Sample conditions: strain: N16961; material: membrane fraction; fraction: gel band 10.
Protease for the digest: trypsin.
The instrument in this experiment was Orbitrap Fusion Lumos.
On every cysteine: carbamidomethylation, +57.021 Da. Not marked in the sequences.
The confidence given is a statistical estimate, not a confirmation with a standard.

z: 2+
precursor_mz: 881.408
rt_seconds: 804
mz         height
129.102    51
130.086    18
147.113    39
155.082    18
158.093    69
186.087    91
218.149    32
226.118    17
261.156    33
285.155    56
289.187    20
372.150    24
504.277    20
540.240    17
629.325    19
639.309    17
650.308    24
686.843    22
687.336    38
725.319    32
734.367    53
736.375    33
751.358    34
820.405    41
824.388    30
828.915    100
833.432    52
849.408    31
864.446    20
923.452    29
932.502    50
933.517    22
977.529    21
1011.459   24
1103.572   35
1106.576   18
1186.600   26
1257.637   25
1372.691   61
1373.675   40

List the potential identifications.
  NEQM[Oxidation]HELLTSSGSANK 99%

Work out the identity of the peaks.
y(1)-H2O (129.102), y(1) (147.113), y(8) (751.358), y(2) (261.156), parent-CH4SO++ (849.408), y(15)++ (824.388), b(3) (372.150), b(8) (1011.459), y(7) (650.308), y(10) (977.529), y(9) (864.446), y(1)-NH3 (130.086), y(11) (1106.576)